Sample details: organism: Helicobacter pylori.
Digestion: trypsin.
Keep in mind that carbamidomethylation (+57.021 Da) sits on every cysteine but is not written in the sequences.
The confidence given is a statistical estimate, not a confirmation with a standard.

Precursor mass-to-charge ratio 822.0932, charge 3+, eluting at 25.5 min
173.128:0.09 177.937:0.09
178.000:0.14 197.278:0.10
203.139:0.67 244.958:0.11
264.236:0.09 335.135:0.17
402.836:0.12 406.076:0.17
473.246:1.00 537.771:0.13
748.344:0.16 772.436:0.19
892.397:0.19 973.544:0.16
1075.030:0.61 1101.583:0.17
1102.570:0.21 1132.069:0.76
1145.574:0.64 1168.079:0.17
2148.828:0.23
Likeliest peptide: NGYLYHGVVAAFAESLRENGIAL (strong, 90%)
Modifications: none; Elemental formula: C112H170N30O33; Theoretical neutral mass: 2463.2547 Da; Bonds covered: 8 of 22; Organism: Helicobacter pylori; Neutral mass: 2463.258 Da
Peak assignments:
mz,ion
203.139,y(2)
1145.574,b(11)
1075.030,b(20)++
772.436,y(7)
335.135,b(3)
1101.583,y(10)
748.344,b(6)
537.771,b(10)++